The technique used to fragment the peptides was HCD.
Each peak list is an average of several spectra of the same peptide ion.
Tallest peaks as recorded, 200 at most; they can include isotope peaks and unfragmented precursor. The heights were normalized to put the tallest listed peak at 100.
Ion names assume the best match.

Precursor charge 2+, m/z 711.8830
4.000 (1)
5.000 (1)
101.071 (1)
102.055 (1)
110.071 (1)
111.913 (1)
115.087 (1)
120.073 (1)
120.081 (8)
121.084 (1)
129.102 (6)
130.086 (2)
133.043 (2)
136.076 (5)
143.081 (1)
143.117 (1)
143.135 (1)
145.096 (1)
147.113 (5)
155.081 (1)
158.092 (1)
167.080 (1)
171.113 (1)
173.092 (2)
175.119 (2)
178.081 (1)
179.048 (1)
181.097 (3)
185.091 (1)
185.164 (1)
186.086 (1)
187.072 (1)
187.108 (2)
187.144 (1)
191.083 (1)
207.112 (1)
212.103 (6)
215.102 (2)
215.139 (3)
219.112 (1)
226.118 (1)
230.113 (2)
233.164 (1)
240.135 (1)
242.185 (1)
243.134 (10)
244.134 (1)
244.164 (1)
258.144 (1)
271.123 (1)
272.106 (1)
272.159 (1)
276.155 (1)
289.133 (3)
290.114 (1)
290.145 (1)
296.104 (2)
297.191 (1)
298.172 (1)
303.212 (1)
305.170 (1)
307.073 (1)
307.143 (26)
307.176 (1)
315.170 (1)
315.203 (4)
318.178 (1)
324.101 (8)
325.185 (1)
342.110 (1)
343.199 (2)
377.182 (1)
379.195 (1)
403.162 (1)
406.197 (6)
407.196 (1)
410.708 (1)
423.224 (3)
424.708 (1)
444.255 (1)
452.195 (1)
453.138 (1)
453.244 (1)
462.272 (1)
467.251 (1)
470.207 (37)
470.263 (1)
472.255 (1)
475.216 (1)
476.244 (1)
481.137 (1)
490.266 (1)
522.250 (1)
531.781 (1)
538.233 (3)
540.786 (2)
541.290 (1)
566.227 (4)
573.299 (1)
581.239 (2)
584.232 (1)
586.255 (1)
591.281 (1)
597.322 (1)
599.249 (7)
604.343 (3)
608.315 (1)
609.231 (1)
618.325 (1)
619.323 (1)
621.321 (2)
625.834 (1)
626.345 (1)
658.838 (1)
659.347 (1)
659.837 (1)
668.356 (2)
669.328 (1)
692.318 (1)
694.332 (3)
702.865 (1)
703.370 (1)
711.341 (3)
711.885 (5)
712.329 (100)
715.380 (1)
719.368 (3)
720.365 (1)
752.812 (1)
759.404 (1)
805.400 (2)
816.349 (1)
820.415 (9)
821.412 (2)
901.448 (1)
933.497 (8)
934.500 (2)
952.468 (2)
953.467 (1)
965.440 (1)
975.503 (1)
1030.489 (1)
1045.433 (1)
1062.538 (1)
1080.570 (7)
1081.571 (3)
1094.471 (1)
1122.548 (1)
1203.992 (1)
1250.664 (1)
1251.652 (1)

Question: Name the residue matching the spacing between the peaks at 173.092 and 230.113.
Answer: A difference of 57.021 is observed; it matches glycine (G), residue mass 57.021.

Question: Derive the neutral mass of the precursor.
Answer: 1421.751 Da, calculated as (m/z − 1.00728) × 2.

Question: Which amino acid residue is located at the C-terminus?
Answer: The residue is lysine (K).

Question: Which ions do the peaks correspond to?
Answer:
- y1, 147.113
- y2, 303.212
- y5, 604.343
- y6, 719.368
- y7, 820.415
- y7^2+, 410.708
- y8, 933.497
- y8^2+, 467.251
- y9, 1080.570
- y9^2+, 540.786
- y10^2+, 597.322
- y11, 1250.664
- y11^2+, 625.834
- b2, 173.092
- b3, 230.113
- b4, 343.199
- b5, 490.266
- y1-18, 129.102
- y1-17, 130.086
- y9-18, 1062.538
- y9-18^2+, 531.781
- b2-18, 155.081
- b3-18, 212.103
- b4-18, 325.185
- b5-18, 472.255
- a2, 145.096
- a4, 315.203
- a5, 462.272
- prec-18^2+, 702.865
- prec-17^2+, 703.370
- prec^2+, 711.885
- internal TGL, 272.159
- internal GLF, 318.178
- E immonium, 102.055
- F immonium, 120.081
- F immonium isotope, 121.084
- y9^2+ isotope, 541.290
- y11^2+ isotope, 626.345
- y6 isotope, 720.365
- y7 isotope, 821.412
- y8 isotope, 934.500
- y9 isotope, 1081.571
- y11 isotope, 1251.652

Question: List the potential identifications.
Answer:
1) ATGLFLTDETARK: secure, 99%

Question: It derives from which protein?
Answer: Glyceraldehyde-3-phosphate dehydrogenase A (gapA, P0A9B2), residues 96 to 108.

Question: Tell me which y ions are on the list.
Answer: y1, y2, y5, y6, y7, y8, y9, y10 and y11.